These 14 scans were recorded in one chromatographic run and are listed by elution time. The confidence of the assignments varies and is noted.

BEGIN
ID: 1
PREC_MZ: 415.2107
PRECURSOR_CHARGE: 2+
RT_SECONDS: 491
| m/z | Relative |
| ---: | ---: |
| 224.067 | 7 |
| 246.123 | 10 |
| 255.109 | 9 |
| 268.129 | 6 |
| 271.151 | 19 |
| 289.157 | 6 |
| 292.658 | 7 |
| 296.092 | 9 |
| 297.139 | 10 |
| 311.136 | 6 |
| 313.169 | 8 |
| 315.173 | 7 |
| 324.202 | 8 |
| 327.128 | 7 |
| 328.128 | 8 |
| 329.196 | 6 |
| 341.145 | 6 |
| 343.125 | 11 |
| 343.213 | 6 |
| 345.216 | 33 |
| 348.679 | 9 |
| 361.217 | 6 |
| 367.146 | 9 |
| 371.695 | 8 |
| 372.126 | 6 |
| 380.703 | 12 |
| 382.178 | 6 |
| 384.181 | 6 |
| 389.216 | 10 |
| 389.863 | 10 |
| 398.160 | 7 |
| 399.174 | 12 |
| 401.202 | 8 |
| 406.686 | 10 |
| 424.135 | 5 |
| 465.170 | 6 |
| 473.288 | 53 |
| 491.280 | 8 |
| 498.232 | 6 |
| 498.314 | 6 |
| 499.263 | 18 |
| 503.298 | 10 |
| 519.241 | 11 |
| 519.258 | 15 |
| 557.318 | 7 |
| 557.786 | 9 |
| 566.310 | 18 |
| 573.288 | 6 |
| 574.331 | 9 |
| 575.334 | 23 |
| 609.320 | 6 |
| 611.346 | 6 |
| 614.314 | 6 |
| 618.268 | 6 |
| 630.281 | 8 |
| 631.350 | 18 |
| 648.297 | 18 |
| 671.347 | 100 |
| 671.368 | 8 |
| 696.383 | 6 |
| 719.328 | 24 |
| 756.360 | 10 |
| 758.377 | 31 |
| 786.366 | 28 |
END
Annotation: -
Proposed peptide: unidentified

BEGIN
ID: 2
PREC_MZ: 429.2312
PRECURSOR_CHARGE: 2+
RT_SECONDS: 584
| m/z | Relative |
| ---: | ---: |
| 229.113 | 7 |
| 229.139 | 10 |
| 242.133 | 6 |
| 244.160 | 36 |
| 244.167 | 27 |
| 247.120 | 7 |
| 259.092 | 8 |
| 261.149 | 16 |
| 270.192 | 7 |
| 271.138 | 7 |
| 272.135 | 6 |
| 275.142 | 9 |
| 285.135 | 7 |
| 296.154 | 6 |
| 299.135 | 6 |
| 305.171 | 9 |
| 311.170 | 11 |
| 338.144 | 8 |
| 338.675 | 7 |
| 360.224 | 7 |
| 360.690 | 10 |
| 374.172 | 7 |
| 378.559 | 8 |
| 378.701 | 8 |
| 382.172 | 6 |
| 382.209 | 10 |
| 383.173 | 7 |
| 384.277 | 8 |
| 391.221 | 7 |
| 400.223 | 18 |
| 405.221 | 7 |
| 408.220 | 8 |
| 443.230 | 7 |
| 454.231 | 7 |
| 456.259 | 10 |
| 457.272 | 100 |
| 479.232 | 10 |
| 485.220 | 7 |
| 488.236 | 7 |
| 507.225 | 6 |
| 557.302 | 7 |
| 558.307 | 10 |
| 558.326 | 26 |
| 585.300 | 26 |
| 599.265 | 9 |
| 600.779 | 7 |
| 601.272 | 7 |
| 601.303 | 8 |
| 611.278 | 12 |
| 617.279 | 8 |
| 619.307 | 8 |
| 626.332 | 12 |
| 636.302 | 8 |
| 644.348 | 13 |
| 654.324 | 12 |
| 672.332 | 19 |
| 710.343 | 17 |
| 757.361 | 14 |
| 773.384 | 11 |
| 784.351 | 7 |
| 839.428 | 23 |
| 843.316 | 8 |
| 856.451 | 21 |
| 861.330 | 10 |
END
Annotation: -
Proposed peptide: none found
Seems to contain ions of: ALRDESEEDPK, 3+, precursor 430.21. Ions: 244.167 [y2], 456.259 [b4], 488.236 [y4], 585.300 [b5], 617.279 [y5], 672.332 [b6]

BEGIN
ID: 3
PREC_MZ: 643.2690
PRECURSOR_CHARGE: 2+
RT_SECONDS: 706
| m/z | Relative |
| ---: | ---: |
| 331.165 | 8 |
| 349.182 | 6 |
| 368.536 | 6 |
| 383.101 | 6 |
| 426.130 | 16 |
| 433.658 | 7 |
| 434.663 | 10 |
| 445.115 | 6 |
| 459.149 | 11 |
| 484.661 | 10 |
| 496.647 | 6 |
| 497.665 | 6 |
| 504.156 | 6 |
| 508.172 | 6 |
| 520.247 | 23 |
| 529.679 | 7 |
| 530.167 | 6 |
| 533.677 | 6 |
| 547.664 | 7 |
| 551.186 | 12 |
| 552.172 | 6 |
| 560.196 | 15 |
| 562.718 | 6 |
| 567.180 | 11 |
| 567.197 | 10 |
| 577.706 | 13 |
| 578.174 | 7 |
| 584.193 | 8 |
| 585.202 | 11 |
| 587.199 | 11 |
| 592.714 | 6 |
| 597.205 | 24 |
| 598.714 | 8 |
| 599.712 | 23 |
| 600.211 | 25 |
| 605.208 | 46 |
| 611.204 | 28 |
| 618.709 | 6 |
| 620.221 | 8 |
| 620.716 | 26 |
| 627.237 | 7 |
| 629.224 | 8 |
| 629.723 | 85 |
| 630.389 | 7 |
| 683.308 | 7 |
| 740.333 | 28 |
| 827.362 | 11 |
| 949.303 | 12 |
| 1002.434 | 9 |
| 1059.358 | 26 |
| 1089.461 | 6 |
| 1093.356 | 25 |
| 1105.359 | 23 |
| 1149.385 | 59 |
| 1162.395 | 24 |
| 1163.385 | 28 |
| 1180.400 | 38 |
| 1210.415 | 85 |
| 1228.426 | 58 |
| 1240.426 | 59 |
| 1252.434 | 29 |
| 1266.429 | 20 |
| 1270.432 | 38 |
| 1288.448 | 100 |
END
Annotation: -
Proposed peptide: no peptide assigned

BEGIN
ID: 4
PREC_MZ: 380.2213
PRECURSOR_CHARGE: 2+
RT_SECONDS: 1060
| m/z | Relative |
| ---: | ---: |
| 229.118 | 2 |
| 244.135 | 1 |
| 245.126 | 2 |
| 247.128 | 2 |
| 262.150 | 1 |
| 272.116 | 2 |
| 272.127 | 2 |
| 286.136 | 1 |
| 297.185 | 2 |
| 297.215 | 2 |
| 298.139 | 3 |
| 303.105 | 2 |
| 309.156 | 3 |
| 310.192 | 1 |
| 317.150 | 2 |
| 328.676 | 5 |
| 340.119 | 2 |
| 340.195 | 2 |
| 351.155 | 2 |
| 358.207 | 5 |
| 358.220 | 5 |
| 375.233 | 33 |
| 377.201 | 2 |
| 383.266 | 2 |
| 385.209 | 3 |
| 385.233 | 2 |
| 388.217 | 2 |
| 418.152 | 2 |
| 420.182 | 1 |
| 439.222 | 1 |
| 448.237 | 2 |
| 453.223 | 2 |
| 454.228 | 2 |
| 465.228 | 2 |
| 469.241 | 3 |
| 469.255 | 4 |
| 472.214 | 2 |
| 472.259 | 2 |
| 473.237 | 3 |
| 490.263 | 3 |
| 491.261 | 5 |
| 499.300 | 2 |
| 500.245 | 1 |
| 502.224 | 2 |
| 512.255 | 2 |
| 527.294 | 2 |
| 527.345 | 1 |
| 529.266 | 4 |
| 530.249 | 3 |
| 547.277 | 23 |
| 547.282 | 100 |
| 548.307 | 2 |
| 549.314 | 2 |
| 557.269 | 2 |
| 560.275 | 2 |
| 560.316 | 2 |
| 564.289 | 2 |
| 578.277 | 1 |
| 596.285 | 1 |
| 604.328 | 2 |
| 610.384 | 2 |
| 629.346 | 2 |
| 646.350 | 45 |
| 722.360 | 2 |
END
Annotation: -
Proposed peptide: none found

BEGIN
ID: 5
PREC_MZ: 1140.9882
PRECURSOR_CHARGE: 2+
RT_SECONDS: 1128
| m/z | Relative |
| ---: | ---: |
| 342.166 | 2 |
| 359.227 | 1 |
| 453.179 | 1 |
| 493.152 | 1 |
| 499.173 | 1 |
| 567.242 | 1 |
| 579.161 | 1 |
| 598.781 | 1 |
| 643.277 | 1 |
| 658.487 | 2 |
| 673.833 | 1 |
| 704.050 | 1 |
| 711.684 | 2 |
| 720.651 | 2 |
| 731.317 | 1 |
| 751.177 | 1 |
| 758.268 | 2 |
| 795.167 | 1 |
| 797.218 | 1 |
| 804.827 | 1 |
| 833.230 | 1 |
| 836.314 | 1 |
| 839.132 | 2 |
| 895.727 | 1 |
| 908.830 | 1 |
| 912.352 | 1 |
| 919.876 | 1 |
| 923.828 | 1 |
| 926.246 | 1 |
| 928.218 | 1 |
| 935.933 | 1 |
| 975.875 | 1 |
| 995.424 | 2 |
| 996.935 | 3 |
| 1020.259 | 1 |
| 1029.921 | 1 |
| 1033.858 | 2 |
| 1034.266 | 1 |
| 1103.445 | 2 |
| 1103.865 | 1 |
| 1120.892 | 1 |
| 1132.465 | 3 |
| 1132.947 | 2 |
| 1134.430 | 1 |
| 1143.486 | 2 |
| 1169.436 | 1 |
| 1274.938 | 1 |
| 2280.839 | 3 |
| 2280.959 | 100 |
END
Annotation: -
Proposed peptide: no reliable match

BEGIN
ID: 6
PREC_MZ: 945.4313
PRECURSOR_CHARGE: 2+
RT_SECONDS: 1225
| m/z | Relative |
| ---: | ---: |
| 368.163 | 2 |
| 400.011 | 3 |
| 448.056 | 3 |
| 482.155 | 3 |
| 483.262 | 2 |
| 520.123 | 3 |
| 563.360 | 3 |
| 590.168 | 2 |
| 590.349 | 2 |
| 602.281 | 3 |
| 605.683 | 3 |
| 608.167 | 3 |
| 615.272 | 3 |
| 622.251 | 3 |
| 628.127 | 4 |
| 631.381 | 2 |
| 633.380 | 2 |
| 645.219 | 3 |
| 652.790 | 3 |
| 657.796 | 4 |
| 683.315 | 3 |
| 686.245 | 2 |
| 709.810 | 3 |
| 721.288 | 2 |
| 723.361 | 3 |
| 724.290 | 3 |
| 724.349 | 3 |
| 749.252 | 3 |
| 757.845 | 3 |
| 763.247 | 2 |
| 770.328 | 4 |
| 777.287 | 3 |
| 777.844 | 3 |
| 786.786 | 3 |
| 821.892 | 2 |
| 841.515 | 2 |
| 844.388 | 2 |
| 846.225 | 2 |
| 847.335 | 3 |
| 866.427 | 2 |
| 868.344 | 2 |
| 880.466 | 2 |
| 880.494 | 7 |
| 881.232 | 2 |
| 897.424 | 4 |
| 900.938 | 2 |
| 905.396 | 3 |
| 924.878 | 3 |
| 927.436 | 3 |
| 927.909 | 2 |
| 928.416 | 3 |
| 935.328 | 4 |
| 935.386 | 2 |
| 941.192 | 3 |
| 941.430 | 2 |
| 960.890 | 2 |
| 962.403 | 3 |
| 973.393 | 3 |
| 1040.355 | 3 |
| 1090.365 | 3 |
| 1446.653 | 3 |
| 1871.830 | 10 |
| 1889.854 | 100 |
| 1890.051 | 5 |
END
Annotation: -
Proposed peptide: no peptide assigned

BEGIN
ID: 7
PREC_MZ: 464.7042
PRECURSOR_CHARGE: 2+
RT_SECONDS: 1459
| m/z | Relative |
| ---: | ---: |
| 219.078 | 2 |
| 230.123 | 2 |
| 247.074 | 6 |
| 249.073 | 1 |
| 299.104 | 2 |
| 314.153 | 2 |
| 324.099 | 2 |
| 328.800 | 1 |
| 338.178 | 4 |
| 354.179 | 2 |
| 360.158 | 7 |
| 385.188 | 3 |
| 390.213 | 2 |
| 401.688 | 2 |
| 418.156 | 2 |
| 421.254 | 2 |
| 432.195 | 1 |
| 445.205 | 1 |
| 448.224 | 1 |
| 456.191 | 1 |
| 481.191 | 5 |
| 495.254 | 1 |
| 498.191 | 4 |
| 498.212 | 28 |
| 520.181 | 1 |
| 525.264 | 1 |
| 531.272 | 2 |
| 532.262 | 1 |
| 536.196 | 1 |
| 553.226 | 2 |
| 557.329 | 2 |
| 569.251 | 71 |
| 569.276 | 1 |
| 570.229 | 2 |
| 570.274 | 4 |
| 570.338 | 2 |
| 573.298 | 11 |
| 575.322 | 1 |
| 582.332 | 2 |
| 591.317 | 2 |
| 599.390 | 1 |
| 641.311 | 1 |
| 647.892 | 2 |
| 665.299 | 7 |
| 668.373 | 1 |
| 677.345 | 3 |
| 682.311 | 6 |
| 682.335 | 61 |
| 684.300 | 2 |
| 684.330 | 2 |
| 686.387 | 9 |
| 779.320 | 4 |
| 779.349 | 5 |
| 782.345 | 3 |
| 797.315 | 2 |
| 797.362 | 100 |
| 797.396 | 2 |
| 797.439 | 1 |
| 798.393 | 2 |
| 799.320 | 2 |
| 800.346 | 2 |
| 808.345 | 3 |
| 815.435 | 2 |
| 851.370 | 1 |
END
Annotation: -
Proposed peptide: none found

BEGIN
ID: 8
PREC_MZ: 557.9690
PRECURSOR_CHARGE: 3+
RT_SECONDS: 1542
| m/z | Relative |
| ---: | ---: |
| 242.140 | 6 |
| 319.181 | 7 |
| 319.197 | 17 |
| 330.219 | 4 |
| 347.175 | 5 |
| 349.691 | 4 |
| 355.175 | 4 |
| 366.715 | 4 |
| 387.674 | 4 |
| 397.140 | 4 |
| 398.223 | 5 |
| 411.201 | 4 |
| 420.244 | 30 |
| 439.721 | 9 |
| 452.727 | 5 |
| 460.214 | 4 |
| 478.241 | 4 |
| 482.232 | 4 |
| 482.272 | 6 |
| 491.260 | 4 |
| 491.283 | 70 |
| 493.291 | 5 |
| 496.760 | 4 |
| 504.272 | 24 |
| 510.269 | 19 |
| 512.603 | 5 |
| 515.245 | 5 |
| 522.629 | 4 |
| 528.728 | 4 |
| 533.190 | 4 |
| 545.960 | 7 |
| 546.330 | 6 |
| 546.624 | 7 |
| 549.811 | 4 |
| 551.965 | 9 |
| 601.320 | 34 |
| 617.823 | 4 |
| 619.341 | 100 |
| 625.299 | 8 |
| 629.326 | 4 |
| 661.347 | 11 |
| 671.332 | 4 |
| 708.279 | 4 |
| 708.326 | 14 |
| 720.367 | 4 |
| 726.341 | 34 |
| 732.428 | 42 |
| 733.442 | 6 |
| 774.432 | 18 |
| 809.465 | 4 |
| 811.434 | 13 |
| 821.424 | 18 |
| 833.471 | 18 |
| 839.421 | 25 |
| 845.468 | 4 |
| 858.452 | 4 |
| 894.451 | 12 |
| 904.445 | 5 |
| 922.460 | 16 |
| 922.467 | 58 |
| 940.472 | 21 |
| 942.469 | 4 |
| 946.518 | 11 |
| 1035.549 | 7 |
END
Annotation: -
Proposed peptide: unknown

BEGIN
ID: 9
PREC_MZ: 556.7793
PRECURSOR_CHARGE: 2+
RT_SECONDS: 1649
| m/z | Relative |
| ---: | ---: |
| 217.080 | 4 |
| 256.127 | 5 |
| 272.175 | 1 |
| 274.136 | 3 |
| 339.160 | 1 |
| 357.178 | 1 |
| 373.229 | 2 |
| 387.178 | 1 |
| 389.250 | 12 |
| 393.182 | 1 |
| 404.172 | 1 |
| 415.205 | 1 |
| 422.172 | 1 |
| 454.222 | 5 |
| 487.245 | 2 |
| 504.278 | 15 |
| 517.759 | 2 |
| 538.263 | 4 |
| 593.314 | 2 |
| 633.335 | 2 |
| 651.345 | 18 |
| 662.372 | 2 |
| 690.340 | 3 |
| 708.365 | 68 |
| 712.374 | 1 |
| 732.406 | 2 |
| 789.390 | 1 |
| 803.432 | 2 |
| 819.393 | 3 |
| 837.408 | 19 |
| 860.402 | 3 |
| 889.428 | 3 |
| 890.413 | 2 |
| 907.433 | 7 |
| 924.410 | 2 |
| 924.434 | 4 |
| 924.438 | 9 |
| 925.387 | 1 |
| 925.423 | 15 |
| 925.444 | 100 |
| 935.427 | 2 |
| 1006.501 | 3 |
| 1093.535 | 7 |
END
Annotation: -
Proposed peptide: no peptide assigned
Seems to contain ions of: SVSEGFDTLR, 2+, precursor 555.77. Ions: 389.250 [y3], 504.278 [y4], 651.345 [y5], 708.365 [y6], 837.408 [y7], 924.438 [y8]

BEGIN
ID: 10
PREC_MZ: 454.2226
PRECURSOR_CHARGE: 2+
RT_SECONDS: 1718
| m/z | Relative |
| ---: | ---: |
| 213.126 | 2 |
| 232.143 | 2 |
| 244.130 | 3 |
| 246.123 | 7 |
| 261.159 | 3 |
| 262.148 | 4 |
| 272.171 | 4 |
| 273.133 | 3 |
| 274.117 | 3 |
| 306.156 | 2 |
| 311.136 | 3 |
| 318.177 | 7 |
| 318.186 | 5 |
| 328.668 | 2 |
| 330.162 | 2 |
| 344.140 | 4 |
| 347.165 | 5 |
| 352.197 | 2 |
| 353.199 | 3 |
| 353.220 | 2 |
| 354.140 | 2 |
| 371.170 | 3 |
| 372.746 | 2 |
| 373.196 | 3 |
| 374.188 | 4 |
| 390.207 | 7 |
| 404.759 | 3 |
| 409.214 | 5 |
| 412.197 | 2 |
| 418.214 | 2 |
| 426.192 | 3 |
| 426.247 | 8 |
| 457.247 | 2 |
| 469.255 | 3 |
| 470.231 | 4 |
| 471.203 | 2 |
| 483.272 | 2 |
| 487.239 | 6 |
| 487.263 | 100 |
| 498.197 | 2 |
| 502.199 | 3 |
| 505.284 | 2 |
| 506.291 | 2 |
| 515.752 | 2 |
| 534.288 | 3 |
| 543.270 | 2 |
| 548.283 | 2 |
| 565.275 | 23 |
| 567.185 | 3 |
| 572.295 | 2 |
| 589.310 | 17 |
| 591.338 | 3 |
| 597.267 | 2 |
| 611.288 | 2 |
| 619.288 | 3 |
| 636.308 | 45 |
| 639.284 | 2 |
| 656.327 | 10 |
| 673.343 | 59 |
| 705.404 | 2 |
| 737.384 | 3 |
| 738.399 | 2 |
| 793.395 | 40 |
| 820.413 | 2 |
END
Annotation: 262.148 [y2], 328.668 [y5-NH3^2], 390.207 [y3], 412.197 [int. WPQ], 469.255 [y4-H2O], 470.231 [y4-NH3], 487.263 [y4], 656.327 [y5-NH3], 673.343 [y5], 820.413 [y6]
Proposed peptide: SFWPQSR
Probability: 0.90
Matched intensity: 41%

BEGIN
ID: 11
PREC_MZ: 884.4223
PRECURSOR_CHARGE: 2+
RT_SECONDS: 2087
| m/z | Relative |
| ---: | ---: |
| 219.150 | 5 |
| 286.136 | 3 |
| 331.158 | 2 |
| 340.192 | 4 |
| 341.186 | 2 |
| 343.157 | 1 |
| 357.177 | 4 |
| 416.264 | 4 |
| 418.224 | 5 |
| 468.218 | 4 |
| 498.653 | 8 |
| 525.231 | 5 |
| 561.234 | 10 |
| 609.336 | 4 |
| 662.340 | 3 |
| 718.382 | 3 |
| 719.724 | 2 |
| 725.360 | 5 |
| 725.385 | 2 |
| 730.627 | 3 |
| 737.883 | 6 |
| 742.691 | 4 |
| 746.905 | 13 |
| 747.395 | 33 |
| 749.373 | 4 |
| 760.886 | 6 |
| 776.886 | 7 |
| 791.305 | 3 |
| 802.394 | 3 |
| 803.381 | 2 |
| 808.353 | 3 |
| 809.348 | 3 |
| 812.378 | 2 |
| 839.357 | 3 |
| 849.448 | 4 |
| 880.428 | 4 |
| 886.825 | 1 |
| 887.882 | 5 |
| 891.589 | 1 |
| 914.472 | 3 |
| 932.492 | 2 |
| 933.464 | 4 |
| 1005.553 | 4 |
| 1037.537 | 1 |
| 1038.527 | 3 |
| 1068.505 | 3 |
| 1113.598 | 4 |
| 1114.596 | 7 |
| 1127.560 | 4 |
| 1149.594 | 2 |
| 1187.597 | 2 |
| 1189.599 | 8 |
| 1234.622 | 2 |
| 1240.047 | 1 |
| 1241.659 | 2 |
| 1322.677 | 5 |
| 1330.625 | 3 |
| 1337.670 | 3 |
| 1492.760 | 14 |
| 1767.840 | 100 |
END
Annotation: -
Proposed peptide: unknown

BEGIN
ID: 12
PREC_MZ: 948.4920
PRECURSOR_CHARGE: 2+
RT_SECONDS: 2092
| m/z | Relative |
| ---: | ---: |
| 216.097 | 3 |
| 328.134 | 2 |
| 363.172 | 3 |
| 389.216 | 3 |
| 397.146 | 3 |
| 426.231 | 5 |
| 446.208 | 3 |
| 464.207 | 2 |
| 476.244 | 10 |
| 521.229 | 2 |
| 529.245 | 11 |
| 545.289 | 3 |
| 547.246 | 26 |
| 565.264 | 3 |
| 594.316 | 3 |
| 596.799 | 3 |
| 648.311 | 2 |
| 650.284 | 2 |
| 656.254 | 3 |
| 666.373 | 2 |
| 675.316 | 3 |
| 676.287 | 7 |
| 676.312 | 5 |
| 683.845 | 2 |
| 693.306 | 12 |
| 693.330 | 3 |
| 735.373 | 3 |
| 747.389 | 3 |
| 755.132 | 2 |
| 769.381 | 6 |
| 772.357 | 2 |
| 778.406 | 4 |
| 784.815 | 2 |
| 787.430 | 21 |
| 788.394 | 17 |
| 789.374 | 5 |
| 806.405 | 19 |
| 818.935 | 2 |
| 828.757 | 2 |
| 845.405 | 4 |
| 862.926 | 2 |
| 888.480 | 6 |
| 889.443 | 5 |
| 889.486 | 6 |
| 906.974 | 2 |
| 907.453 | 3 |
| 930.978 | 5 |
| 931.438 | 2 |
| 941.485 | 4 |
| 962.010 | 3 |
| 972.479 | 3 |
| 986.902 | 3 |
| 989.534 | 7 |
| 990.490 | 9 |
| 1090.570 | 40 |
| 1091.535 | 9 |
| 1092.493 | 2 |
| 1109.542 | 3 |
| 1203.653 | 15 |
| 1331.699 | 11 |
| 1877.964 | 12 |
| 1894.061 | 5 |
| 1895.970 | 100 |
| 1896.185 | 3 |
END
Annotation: -
Proposed peptide: unidentified

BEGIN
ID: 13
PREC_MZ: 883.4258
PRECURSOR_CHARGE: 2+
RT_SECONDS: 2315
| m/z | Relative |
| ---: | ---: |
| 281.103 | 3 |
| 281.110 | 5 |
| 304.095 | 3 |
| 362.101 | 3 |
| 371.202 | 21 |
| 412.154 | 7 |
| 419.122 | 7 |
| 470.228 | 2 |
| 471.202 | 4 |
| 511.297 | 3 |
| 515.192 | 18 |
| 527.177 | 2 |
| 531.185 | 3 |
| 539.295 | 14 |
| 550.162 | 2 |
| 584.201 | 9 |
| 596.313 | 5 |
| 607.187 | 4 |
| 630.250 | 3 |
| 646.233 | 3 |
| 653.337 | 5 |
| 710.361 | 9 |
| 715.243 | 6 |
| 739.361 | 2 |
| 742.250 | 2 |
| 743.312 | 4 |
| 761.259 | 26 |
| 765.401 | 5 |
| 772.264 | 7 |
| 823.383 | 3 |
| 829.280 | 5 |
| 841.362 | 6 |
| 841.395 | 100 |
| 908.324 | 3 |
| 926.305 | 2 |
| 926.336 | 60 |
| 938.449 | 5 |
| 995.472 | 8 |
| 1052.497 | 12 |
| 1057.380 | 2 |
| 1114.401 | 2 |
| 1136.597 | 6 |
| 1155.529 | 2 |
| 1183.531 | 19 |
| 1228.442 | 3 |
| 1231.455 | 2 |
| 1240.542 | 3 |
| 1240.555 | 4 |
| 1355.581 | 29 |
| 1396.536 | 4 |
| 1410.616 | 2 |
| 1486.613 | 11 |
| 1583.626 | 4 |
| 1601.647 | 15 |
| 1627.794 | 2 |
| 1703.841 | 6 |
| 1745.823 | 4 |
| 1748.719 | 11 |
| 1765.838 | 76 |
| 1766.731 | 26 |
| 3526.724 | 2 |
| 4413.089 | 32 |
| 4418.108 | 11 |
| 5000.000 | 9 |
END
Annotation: -
Proposed peptide: unidentified
Seems to contain ions of: KGGGAPAGGGMPGGMGDMDF, 2+, precursor 883.86. Ions: 371.202 [b5], 412.154 [y3], 527.177 [y4], 539.295 [b7], 584.201 [y5], 596.313 [b8], 653.337 [b9], 710.361 [b10], 715.243 [y6], 772.264 [y7], 829.280 [y8], 841.395 [b11], 926.336 [y9], 938.449 [b12], 995.472 [b13], 1052.497 [b14], 1057.380 [y10], 1114.401 [y11], 1183.531 [b15], 1228.442 [y13], 1240.555 [b16], 1355.581 [b17], 1396.536 [y15], 1601.647 [b19]

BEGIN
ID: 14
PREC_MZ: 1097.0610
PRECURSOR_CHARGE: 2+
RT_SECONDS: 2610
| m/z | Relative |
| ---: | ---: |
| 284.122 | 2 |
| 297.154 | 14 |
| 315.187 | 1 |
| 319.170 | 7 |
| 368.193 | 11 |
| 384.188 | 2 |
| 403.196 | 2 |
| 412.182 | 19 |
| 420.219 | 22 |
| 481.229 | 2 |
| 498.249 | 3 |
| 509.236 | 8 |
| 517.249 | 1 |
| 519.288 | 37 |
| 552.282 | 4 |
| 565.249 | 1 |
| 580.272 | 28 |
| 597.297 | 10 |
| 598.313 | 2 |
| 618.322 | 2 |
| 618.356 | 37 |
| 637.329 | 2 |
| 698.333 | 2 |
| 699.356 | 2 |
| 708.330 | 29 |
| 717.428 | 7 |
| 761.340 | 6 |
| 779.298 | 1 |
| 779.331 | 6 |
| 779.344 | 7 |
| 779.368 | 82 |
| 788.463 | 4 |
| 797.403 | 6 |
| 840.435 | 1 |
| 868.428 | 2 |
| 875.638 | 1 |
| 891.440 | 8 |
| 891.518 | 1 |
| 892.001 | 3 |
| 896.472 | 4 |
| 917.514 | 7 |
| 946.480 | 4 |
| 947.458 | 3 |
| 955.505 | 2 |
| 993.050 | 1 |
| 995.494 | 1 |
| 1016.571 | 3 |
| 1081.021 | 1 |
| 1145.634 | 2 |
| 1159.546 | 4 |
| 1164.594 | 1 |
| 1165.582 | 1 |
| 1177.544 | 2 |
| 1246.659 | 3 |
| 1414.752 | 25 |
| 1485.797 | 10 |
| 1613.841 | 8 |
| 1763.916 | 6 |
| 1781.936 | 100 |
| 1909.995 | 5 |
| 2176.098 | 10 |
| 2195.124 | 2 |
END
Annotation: -
Proposed peptide: not identified

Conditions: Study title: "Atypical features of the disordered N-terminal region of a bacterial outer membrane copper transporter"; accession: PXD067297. The analysed material came from Caulobacter vibrioides NA1000. Protease used: trypsin. Measurements were performed with timsTOF Pro as the instrument.